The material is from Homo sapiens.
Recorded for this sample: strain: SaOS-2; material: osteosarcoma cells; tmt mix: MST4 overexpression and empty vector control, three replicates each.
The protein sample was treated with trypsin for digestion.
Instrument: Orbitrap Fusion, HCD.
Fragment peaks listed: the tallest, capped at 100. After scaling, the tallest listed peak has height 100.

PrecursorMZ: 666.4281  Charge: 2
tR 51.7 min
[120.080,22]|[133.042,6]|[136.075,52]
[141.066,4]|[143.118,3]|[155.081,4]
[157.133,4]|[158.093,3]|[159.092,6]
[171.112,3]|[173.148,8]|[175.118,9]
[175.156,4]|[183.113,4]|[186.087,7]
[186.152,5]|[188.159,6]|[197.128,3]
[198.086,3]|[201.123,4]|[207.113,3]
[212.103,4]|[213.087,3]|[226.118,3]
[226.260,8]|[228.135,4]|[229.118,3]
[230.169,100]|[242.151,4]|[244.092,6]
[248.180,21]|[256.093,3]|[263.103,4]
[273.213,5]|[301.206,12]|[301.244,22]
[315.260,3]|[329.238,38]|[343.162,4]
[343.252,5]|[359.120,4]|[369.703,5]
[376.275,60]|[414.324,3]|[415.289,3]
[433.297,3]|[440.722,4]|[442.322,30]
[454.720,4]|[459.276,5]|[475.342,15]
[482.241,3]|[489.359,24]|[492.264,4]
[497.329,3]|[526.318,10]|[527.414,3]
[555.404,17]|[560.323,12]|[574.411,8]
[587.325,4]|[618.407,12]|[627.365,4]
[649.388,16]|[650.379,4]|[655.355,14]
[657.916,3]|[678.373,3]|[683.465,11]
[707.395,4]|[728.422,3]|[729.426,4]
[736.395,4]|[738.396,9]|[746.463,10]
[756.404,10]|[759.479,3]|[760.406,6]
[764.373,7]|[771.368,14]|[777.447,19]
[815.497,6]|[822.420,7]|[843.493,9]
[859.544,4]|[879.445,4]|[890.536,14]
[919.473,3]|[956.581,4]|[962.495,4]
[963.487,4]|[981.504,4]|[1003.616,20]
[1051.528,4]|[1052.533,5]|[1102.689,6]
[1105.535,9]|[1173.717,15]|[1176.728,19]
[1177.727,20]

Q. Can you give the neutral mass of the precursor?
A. 1330.842 Da. Working: subtract the proton mass 1.00728 from the m/z, then multiply by 2.

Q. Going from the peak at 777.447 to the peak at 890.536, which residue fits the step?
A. Gap 113.089: leucine or isoleucine (L/I), residue mass 113.084.

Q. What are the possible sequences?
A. [TMT6plex]-VLLQC[Carbamidomethyl]LK[TMT6plex] (very high, 98%)

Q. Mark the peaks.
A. 376.28 (y1), 489.36 (y2), 649.39 (y3), 777.45 (y4), 890.54 (y5), 1003.62 (y6), 329.24 (b1), 442.32 (b2), 555.40 (b3), 683.47 (b4), 843.49 (b5), 956.58 (b6), 301.24 (a1), 414.32 (a2), 527.41 (a3), 815.50 (a5), 657.92 (prec-NH3²⁺), 133.04 (imm C(cam)), 230.17 (cleaved tag)

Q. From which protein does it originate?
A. Tuberin (TSC2, P49815), residues 692 to 698 (shared; other genes: 1).

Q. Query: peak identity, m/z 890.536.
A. m/z 890.536 is due to y5, that is, the last 5 residues (LQCLK), charge 1+.